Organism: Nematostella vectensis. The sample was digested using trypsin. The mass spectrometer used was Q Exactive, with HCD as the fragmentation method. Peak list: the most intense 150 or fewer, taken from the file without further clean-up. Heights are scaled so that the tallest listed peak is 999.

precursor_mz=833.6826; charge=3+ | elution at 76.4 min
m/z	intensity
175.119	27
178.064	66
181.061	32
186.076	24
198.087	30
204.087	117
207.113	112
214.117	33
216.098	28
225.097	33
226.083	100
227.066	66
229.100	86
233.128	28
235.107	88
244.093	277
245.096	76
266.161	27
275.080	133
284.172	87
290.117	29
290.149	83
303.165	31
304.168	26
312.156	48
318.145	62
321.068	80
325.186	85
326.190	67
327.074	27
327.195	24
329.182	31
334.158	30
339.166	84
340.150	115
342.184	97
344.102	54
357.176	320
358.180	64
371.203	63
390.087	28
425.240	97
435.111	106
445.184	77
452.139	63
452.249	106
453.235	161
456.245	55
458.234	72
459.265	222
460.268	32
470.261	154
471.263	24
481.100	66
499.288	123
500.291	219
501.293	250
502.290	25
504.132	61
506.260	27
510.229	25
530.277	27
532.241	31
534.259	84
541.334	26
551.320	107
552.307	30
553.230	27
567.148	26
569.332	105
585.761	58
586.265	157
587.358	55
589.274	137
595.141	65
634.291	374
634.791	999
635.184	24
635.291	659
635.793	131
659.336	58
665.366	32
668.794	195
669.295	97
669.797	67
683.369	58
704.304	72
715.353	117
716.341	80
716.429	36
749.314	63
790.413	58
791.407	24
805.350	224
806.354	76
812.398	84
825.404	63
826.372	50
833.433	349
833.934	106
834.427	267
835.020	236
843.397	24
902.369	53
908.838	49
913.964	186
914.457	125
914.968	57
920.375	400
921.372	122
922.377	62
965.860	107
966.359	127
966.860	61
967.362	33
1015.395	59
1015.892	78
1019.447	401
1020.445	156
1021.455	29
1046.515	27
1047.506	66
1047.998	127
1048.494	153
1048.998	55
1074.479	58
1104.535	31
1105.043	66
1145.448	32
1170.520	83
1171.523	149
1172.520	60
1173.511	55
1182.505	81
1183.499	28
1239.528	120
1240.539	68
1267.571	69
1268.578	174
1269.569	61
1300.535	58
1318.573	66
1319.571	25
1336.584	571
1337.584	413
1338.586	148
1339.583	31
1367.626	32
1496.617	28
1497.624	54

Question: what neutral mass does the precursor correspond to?
Multiplying (m/z − 1.00728) by 3 gives a neutral mass of 2498.026 Da.

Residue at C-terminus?
Lysine, i.e. K.

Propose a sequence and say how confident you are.
QDILVNC[Carbamidomethyl]C[Carbamidomethyl]C[Carbamidomethyl]PGYVDTDMSSHK
Certainty: 99%
Not ruled out: -

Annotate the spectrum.
214.117  VN internal
216.098  a2
225.097  SH internal
226.083  b2-H2O
227.066  b2-NH3
244.093  b2
245.096  b2 iso1
266.161  y2-H2O
275.080  NC[Carbamidomethyl] internal
284.172  y2
318.145  PGY internal
321.068  C[Carbamidomethyl]C[Carbamidomethyl] internal
329.182  a3
339.166  b3-H2O
340.150  b3-NH3
357.176  b3
358.180  b3 iso1
371.203  y3
435.111  NC[Carbamidomethyl]C[Carbamidomethyl] internal
452.249  b4-H2O
453.235  b4-NH3
458.234  y4
470.261  b4
471.263  b4 iso1
481.100  C[Carbamidomethyl]C[Carbamidomethyl]C[Carbamidomethyl] internal
510.229  y9++
532.241  PGYVD internal
541.334  a5
551.320  b5-H2O
552.307  b5-NH3
569.332  b5
589.274  y5
595.141  NC[Carbamidomethyl]C[Carbamidomethyl]C[Carbamidomethyl] internal
665.366  b6-H2O
668.794  y12++
669.295  y12++ iso1
669.797  y12++ iso2
683.369  b6
704.304  y6
805.350  y7
806.354  y7 iso1
826.372  b7-NH3
843.397  b7
902.369  y8-H2O
908.838  y15++
920.375  y8
921.372  y8 iso1
922.377  y8 iso2
965.860  y16++
966.359  y16++ iso1
966.860  y16++ iso2
967.362  y16++ iso3
1015.395  y17++
1015.892  y17++ iso1
1019.447  y9
1020.445  y9 iso1
1021.455  y9 iso2
1145.448  b9-H2O
1182.505  y10
1183.499  y10 iso1
1239.528  y11
1240.539  y11 iso1
1318.573  y12-H2O
1319.571  y12-H2O iso1
1336.584  y12
1337.584  y12 iso1
1338.586  y12 iso2
1339.583  y12 iso3
1496.617  y13